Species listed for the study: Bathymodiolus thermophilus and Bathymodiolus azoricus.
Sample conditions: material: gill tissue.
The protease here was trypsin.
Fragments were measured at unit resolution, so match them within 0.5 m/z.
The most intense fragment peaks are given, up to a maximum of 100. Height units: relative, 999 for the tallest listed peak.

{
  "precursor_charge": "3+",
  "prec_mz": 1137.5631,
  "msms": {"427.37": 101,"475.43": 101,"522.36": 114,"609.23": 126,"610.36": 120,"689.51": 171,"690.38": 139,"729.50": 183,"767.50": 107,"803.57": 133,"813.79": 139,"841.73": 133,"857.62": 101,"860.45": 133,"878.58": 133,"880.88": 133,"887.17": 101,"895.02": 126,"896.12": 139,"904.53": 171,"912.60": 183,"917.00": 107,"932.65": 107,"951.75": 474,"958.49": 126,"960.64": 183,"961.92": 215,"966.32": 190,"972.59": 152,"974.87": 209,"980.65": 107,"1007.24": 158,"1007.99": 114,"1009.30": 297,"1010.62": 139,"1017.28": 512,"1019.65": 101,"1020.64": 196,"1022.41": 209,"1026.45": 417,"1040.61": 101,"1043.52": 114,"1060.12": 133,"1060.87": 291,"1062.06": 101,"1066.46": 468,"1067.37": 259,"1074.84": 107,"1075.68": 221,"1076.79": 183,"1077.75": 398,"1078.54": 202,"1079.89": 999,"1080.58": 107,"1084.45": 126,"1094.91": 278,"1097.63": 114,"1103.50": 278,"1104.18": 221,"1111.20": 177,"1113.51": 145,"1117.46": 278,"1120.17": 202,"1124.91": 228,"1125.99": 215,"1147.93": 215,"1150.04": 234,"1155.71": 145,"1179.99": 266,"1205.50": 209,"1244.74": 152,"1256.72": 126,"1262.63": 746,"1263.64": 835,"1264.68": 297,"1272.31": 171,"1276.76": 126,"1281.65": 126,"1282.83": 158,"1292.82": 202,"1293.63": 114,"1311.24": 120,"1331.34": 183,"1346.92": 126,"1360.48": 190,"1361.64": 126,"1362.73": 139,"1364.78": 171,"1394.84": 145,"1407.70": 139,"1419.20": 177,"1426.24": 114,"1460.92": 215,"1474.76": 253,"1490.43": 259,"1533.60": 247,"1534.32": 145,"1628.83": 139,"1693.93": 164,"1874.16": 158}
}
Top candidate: TVLHGLGGDDTLIGGSTNDILVGGAGDDTLTGADGR
Estimated confidence: 0.90
Alternative assignments: n/a
Modifications: none
Molecular formula: C141H232N42O56
Share of listed intensity explained: 18%
Backbone bonds with an ion: 11 of 35
Order not shown by the fragments: T1-T11, G14-D19, L21-V22, G24-A25, L30-T31, G32-R36
Fragment ions: {"1262.63": "y(14)", "1066.46": "b(11)", "1077.75": "y(11)", "1067.37": "b(11) iso1", "1474.76": "y(16)", "1205.50": "y(13)", "1292.82": "b(13)", "1020.64": "y(10)", "912.60": "b(19)++", "689.51": "y(7)", "1060.12": "y(23)++", "1311.24": "b(28)++", "1293.63": "b(13) iso1", "475.43": "y(5)"}